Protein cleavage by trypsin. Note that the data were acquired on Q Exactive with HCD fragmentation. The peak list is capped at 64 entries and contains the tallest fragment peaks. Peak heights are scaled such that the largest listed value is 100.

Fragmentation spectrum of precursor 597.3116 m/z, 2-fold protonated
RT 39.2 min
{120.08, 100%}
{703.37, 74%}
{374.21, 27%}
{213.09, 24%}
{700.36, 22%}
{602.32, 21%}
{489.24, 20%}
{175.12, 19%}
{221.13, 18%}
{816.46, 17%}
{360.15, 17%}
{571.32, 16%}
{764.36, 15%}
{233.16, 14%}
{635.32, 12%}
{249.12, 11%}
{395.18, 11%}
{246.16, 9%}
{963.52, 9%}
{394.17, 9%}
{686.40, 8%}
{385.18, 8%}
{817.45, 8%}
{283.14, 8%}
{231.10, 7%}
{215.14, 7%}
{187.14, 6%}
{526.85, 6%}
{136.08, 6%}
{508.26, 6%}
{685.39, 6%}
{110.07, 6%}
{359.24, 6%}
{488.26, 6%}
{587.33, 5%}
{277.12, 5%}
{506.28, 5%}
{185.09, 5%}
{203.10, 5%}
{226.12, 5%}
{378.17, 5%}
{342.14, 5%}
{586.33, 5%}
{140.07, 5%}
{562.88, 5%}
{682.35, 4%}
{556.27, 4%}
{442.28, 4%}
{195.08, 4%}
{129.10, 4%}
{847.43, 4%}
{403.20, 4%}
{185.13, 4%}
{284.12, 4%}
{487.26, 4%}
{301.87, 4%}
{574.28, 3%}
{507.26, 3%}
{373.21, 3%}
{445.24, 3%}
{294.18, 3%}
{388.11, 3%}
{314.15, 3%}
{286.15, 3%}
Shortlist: {"ETFITIDAAGR": "99%"}
Mods: none | Chemical formula: C52H84N14O18 | Theoretical neutral mass: 1192.6088 Da | Error: -0.1 ppm | Explained intensity: 58% | Backbone bonds with an ion: 7 of 10 | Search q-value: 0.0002 | Precursor neutral mass: 1192.609 Da | Order not fixed by the main ion series: E1-T2, A8-G10
What each peak is: 120.08: imm(F) | 175.12: y1 | 187.14: internal IT-CO | 203.10: a2 | 213.09: b2-H2O | 215.14: internal IT | 221.13: internal TF-CO | 231.10: b2 | 249.12: internal TF | 286.15: y3-NH3 | 360.15: b3-H2O | 374.21: y4 | 378.17: b3 | 489.24: y5 | 574.28: b5-H2O | 602.32: y6 | 703.37: y7 | 816.46: y8 | 963.52: y9